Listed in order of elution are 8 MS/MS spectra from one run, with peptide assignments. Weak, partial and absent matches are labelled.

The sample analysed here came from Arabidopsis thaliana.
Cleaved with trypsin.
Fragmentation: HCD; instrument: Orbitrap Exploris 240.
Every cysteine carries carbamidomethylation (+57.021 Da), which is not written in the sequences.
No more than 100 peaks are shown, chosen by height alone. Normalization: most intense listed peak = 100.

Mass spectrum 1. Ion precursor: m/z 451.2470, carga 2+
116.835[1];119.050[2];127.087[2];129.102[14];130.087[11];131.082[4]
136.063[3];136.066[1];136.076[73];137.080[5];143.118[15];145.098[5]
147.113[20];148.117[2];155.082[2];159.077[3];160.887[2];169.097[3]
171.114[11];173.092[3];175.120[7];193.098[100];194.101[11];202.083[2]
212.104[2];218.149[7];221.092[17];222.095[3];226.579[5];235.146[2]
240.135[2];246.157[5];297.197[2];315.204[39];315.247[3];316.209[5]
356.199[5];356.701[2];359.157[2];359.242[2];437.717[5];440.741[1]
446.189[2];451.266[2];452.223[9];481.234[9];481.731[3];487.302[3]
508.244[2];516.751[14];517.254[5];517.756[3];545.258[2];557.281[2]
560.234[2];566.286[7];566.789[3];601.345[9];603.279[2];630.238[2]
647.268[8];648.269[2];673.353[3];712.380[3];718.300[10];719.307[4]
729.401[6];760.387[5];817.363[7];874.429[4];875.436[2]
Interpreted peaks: a(2) = 145.10, b(2)-H2O = 155.08, b(2) = 173.09, y(1) = 175.12, y(2) = 246.16, y(3) = 359.24, y(4) = 487.30, y(5) = 601.35, y(6)-NH3 = 712.38, y(6) = 729.40
Interpretation: ATQNQLAR
Estimated confidence: probable, 90%
Competing matches: none in contention
Cleavages seen: 6 of 7; Protein match: ATP synthase subunit alpha, chloroplastic (atpA, P56757); Location: 406-413; Measured neutral mass: 900.479 Da

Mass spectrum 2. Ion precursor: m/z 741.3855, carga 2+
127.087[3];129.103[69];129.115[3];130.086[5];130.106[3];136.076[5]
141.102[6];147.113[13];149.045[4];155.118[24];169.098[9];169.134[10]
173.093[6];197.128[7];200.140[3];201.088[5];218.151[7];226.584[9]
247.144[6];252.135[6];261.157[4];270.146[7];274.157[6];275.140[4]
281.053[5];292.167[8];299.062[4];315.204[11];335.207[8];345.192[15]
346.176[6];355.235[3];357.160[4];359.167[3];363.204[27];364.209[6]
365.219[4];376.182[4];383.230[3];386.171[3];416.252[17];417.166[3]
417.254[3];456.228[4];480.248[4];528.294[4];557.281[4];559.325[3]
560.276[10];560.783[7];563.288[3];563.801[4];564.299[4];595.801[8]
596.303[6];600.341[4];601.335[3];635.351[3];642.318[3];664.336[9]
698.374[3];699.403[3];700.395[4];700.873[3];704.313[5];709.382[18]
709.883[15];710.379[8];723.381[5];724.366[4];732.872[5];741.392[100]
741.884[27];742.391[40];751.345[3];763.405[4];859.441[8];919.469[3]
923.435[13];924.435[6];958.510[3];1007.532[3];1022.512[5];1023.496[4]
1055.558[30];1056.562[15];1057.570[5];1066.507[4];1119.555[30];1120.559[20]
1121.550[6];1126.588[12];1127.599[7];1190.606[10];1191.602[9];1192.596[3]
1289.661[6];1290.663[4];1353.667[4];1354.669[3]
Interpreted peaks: y(1)-H2O = 129.10, y(1)-NH3 = 130.09, y(1)-H2O 13C = 130.11, Imm-Y = 136.08, y(1) = 147.11, y(2)-H2O = 200.14, y(2) = 218.15, internal-PTA-H2O = 252.14, internal-PTA = 270.15, b(2)-H2O = 274.16, b(2)-NH3 = 275.14, b(2) = 292.17, a(3) = 335.21, b(3)-H2O = 345.19, b(3)-NH3 = 346.18, internal-PVC = 357.16, b(3) = 363.20, b(3) 13C = 364.21, y(4) = 416.25, y(4) 13C = 417.25, internal-PVCV = 456.23, internal-PVCVT = 557.28, b(5) = 559.33, y(5) = 563.29, y(11)-CH4SO++ = 563.80, y(11)-CH4SO++ 13C = 564.30, y(11)++ = 595.80, y(11)++ 13C = 596.30, y(6)-CH4SO = 600.34, y(6) = 664.34, y(7)-CH4SO = 699.40, internal-PVCVTM(+15.99) = 704.31, prec-CH4SO++ = 709.38, prec-CH4SO++ 13C = 709.88, prec-CH4SO++ 13C2 = 710.38, prec-NH3++ = 732.87, y(7) = 763.41, y(8)-CH4SO = 859.44, b(8) = 919.47, y(8) = 923.44, y(8) 13C = 924.44, y(9)-CH4SO = 958.51, y(9) = 1022.51, y(10)-CH4SO = 1055.56, y(10)-CH4SO 13C = 1056.56, y(10)-CH4SO 13C2 = 1057.57, b(9) = 1066.51, y(10) = 1119.56, y(10) 13C = 1120.56, y(12)-CH4SO = 1289.66, y(12)-CH4SO 13C = 1290.66, y(12) = 1353.67, y(12) 13C = 1354.67
Interpretation: KYAPVCVTM(+15.99)PTAK
Estimated confidence: secure, 99%
Competing matches: none in contention
Cleavages seen: 11 of 12; Protein match: Photosystem II 5 kDa protein, chloroplastic (AXX17_At1g45600, A0A178WMH6); Location: 90-102; Measured neutral mass: 1480.756 Da

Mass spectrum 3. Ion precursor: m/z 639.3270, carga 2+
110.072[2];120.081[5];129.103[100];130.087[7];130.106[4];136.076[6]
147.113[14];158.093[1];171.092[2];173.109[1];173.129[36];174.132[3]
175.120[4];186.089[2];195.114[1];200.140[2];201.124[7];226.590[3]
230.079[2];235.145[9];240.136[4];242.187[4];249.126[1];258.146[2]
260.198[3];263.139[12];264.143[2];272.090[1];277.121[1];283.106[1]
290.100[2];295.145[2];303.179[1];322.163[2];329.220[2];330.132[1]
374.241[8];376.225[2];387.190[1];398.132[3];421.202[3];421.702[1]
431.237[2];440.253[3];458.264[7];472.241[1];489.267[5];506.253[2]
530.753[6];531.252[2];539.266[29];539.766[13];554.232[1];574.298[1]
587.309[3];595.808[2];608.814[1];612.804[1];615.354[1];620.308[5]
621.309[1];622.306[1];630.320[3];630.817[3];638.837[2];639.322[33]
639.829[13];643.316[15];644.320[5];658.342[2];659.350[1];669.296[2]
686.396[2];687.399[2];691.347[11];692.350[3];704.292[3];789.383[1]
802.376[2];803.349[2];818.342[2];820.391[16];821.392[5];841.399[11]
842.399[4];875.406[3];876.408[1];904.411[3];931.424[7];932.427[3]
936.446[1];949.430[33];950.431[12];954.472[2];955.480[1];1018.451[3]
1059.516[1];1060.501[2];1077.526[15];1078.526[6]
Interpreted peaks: y(1)-H2O = 129.10, y(1)-NH3 = 130.09, y(1)-H2O 13C = 130.11, y(1) = 147.11, a(2) = 173.13, a(2) 13C = 174.13, b(2) = 201.12, internal-DN = 230.08, internal-KE-H2O = 240.14, y(2)-H2O = 242.19, internal-KE = 258.15, y(2) = 260.20, b(3) = 329.22, internal-EEA = 330.13, y(3) = 374.24, internal-KEE = 387.19, b(4)-H2O = 440.25, b(4) = 458.26, y(4)-NH3 = 472.24, y(4) = 489.27, y(9)-NH3++ = 530.75, y(9)-NH3++ 13C = 531.25, y(9)++ = 539.27, y(9)++ 13C = 539.77, b(5) = 587.31, y(10)++ = 595.81, y(5) = 620.31, y(5) 13C = 621.31, prec-H2O++ = 630.32, prec-H2O++ 13C = 630.82, prec++ = 639.32, prec++ 13C = 639.83, b(6) = 658.34, b(6) 13C = 659.35, y(6) = 691.35, y(6) 13C = 692.35, b(7) = 789.38, y(7)-H2O = 802.38, y(7) = 820.39, y(7) 13C = 821.39, b(8) = 904.41, y(8)-H2O = 931.42, y(8)-H2O 13C = 932.43, y(8) = 949.43, y(8) 13C = 950.43, b(9) = 1018.45, y(9)-H2O = 1059.52, y(9)-NH3 = 1060.50, y(9) = 1077.53, y(9) 13C = 1078.53
Interpretation: SLKEEAMDNLK
Estimated confidence: secure, 99%
Competing matches: none in contention
Cleavages seen: 10 of 10; Measured neutral mass: 1276.639 Da

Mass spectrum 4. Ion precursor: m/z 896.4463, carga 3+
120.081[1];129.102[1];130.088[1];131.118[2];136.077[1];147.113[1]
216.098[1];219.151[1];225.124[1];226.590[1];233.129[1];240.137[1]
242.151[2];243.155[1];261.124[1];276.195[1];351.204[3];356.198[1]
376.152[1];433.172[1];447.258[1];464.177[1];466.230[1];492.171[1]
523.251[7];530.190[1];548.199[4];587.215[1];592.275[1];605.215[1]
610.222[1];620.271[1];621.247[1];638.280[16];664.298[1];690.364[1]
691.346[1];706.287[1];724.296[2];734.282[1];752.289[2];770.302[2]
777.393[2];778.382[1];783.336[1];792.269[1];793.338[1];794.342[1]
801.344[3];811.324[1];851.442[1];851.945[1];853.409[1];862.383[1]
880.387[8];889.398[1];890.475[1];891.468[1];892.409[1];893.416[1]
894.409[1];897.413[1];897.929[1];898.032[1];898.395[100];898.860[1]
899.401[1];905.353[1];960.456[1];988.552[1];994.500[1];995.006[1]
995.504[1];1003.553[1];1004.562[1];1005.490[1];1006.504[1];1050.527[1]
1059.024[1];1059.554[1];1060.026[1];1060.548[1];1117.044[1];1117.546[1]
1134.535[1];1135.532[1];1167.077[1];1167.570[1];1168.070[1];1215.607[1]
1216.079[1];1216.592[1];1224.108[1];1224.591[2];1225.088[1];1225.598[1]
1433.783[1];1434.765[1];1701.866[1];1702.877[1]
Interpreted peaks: y(1)-H2O = 129.10, y(1)-NH3 = 130.09, y(1) = 147.11, b(2)-NH3 = 225.12, b(2) = 242.15, b(2) 13C = 243.16, b(3) = 356.20, y(5) = 664.30, b(14)++ = 777.39, y(6) = 793.34, y(6) 13C = 794.34, y(7) = 892.41, y(7) 13C = 893.42, y(8) = 1005.49, y(9) = 1134.54, y(9) 13C = 1135.53
Interpretation: LQNTDEGTQPVEKLEIVECDLEK
Estimated confidence: uncertain, 60%
Competing matches: none in contention
Measured neutral mass: 2686.317 Da

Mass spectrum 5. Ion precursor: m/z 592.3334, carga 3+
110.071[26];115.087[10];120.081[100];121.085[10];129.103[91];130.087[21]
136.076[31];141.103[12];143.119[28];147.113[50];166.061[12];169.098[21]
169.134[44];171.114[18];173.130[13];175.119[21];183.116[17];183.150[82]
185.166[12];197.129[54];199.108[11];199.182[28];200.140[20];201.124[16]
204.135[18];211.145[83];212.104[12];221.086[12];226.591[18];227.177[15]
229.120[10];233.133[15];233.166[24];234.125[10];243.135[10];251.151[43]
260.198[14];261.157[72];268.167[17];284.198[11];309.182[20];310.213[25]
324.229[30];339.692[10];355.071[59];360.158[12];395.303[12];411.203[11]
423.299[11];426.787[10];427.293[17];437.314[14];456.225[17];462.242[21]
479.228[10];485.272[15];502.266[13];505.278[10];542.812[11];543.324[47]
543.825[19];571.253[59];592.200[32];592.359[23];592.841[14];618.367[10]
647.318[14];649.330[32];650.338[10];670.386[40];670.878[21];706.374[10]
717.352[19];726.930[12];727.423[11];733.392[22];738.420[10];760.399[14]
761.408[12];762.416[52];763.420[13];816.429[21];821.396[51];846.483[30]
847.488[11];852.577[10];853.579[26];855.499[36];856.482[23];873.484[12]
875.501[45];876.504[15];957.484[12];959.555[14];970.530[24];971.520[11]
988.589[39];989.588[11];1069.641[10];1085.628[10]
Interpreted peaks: y(1)-H2O = 129.10, y(1)-NH3 = 130.09, y(1) = 147.11, b(2)-NH3 = 199.11, y(2) = 204.14, y(5) = 505.28, y(6) = 618.37, b(7) = 717.35, y(7) = 733.39, b(8) = 816.43, y(8) = 846.48, y(8) 13C = 847.49, y(9) = 959.56
Interpretation: SKNTSAQVILDLMAVGK
Estimated confidence: probable, 90%
Competing matches: none in contention
Cleavages seen: 8 of 16; Measured neutral mass: 1773.978 Da

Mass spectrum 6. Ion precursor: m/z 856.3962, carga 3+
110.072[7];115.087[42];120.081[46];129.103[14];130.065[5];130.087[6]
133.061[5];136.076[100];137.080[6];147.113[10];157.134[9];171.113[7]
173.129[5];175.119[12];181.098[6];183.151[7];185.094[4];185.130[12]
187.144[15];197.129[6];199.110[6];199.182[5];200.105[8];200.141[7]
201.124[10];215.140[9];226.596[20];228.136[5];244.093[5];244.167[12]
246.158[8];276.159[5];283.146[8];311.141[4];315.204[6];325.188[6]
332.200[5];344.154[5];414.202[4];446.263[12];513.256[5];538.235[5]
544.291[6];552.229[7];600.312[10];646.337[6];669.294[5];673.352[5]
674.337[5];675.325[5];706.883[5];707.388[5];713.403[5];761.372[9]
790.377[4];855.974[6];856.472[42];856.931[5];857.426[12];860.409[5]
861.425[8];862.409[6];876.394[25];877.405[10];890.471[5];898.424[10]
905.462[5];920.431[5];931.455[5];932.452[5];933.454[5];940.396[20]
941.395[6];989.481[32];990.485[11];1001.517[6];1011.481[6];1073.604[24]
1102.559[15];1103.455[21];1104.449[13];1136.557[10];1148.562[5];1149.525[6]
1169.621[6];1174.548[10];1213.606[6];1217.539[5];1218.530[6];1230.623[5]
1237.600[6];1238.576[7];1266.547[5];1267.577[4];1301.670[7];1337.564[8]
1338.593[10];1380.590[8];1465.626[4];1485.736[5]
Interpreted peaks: Imm-H = 110.07, y(1)-H2O = 129.10, y(2)-NH3++ = 130.07, y(1)-NH3 = 130.09, Imm-Y = 136.08, Imm-Y 13C = 137.08, y(1) = 147.11, a(2) = 200.14, b(2) = 228.14, y(2) = 276.16, y(4) = 446.26, b(10)++ = 552.23, y(6) = 646.34, b(12)++ = 669.29, y(7) = 761.37, y(15)-H2O++ = 862.41, y(8) = 876.39, y(8) 13C = 877.41, b(9) = 940.40, b(9) 13C = 941.40, y(9) = 989.48, y(9) 13C = 990.49, y(10) = 1102.56, b(10) = 1103.46, b(10) 13C = 1104.45, y(11)-NH3 = 1213.61, y(11) = 1230.62, b(11) = 1266.55, y(12) = 1301.67, b(12) = 1337.56, b(13) = 1465.63
Interpretation: NLGHTGDMNYYAQLIDDAEGLEK
Estimated confidence: secure, 99%
Competing matches: none in contention
Cleavages seen: 13 of 22; Protein match: Importin subunit alpha-1 (IMPA1, Q96321); Location: 448-470; Measured neutral mass: 2566.167 Da

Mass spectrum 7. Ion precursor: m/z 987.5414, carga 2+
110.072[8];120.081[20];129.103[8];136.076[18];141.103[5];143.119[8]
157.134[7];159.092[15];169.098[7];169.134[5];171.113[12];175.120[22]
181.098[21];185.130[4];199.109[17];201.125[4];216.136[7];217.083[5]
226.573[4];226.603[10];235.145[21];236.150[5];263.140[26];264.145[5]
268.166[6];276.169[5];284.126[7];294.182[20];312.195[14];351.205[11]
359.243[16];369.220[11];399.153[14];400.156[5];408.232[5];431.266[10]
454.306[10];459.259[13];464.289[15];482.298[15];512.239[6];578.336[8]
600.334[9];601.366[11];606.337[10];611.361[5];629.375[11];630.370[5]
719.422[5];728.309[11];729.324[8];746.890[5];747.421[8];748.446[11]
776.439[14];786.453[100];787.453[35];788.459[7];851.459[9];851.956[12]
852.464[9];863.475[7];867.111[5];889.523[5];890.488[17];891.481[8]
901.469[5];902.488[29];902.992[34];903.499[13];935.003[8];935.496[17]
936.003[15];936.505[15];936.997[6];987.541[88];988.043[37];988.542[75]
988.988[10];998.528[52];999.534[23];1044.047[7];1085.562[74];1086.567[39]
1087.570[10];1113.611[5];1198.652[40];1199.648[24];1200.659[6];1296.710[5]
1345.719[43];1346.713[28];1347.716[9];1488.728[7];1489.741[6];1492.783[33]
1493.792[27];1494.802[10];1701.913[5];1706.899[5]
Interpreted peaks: Imm-F = 120.08, a(2) = 143.12, internal-AI-CO = 157.13, b(2) = 171.11, y(1) = 175.12, internal-PT-H2O = 181.10, internal-AI = 185.13, internal-PT = 199.11, internal-IS = 201.13, internal-SK = 216.14, b(3) = 268.17, internal-LPT-H2O = 294.18, internal-LPT = 312.20, b(4)-H2O = 351.21, y(3) = 359.24, b(4) = 369.22, internal-LFF = 408.23, a(5) = 454.31, internal-PTLF = 459.26, b(5)-H2O = 464.29, b(5) = 482.30, b(6)-H2O = 611.36, b(6) = 629.38, y(13)++ = 746.89, a(7) = 748.45, b(7) = 776.44, y(7) = 786.45, y(7) 13C = 787.45, y(7) 13C2 = 788.46, b(8) = 889.52, b(17)-H2O++ = 891.48, y(8) = 901.47, y(16)++ = 902.49, y(16)++ 13C = 902.99, y(16)++ 13C2 = 903.50, prec++ = 987.54, prec++ 13C = 988.04, prec++ 13C2 = 988.54, y(9) = 998.53, y(9) 13C = 999.53, y(10) = 1085.56, y(10) 13C = 1086.57, y(10) 13C2 = 1087.57, y(11) = 1198.65, y(11) 13C = 1199.65, y(11) 13C2 = 1200.66, y(12) = 1345.72, y(12) 13C = 1346.71, y(12) 13C2 = 1347.72, y(13) = 1492.78, y(13) 13C = 1493.79, y(13) 13C2 = 1494.80, y(15) = 1706.90
Interpretation: GLPTLFFISPDPSKDAIR
Estimated confidence: secure, 99%
Competing matches: none in contention
Cleavages seen: 12 of 17; Measured neutral mass: 1973.068 Da

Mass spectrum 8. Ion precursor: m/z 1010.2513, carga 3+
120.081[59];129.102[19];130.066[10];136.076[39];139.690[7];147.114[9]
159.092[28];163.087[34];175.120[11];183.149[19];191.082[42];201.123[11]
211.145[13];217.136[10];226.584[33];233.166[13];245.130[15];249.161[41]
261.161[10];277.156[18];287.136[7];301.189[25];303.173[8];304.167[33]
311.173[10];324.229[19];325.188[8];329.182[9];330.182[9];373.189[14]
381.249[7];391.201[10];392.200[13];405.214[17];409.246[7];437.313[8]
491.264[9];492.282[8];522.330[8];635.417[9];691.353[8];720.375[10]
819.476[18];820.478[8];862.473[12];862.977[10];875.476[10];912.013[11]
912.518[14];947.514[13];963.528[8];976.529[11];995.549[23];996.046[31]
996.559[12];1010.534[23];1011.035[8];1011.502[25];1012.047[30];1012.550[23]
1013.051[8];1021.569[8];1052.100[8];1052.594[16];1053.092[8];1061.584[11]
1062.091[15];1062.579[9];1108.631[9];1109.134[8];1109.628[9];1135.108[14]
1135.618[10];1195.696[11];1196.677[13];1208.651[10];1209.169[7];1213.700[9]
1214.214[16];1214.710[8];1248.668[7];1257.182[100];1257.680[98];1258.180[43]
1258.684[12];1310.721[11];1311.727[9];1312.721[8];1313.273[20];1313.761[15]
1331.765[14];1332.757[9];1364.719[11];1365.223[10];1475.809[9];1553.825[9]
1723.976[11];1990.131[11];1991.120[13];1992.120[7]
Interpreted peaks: Imm-F = 120.08, Imm-Y = 136.08, y(1) = 175.12, a(2) = 249.16, b(2) = 277.16, internal-PIL = 324.23, internal-PIN = 325.19, y(3)-NH3 = 392.20, b(3) = 405.21, internal-PTPI = 409.25, internal-PILL = 437.31, internal-PTPIL = 522.33, internal-PTPILL = 635.42, y(12)++ = 720.38, y(7) = 819.48, y(7) 13C = 820.48, y(17)++ = 995.55, y(17)++ 13C = 996.05, y(18)++ = 1052.10, y(18)++ 13C = 1052.59, y(18)++ 13C2 = 1053.09, y(19)++ = 1108.63, y(19)++ 13C = 1109.13, y(19)++ 13C2 = 1109.63, y(10) = 1195.70, y(21)++ = 1213.70, y(11) = 1310.72, y(11) 13C = 1311.73, y(11) 13C2 = 1312.72, y(17) = 1990.13, y(17) 13C = 1991.12, y(17) 13C2 = 1992.12
Interpretation: YIQPTPILLPINILEDFTKPLSLSFR
Estimated confidence: secure, 99%
Competing matches: none in contention
Cleavages seen: 11 of 25; Protein match: ATP synthase subunit a, chloroplastic (atpI, P56758); Location: 166-191; Measured neutral mass: 3027.732 Da